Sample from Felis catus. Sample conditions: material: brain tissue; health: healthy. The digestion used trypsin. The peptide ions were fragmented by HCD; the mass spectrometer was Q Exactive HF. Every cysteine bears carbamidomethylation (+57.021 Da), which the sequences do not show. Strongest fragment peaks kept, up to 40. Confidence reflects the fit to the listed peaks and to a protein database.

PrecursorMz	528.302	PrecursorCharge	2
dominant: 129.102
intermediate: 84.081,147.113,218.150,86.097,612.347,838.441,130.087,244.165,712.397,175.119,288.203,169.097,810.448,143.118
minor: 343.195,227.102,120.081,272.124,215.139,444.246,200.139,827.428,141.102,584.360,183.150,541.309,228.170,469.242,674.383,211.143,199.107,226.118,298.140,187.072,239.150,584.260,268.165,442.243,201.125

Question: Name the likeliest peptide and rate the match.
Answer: {"VRGEVAPEAK": 0.99}

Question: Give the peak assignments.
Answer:
ion	m/z
immonium K-NH3	84.081
y1-H2O	129.102
y1-NH3	130.087
y1	147.113
y2-H2O	200.139
y2-NH3	201.125
y2	218.150
b2-NH3	239.150
internal VAP	268.165
internal APE	298.140
b4	442.243
y4	444.246
b5	541.309
b6	612.347
a8	810.448
b8	838.441

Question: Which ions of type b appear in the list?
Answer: b4, b5, b6 and b8.

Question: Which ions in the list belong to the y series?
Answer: y1, y2 and y4.

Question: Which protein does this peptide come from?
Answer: Galectin (LGALS1, A0ABI8A288), residues 43 to 52.

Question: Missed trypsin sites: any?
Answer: Number missed: 1, directly after R2.